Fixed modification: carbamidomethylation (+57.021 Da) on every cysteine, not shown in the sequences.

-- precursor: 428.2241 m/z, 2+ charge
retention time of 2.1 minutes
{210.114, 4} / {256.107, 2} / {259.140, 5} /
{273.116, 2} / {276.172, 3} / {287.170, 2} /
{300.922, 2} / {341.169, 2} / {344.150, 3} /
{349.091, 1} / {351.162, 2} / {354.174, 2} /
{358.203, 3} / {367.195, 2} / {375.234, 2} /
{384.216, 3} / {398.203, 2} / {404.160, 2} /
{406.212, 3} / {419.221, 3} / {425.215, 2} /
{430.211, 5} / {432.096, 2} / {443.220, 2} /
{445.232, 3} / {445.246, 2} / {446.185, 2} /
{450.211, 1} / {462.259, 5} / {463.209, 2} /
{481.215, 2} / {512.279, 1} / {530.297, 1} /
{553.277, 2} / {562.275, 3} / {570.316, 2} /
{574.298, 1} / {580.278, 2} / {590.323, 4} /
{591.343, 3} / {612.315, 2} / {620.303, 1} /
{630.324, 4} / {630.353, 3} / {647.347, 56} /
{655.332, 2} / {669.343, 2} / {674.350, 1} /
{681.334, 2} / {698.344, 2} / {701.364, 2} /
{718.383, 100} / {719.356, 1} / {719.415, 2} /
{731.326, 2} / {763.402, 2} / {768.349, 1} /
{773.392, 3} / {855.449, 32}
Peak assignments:
ion	m/z
y3	375.234
y5	590.323
y6	647.347
y7	718.383
b5	481.215
b6	580.278
b7	681.334
b7++	341.169
y2-NH3	259.140
y3-NH3	358.203
y6-NH3	630.324
b5-H2O	463.209
b6-H2O	562.275
prec-H2O++	419.221
int(GQS)	273.116
Top hit: HAGQSVTR
Estimated probability: 99%
Modified residues: none
Calculated monoisotopic mass: 854.4359 Da
Precursor mass error: -2.6 ppm
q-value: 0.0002
Organism: Caulobacter vibrioides
Neutral mass: 854.434 Da

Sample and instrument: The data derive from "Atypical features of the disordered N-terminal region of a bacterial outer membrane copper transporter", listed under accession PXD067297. This sample is of Caulobacter vibrioides NA1000 origin. Recorded for this sample: strain: NA1000; medium: PYE. Protein digestion was performed with trypsin. Data acquired on timsTOF Pro.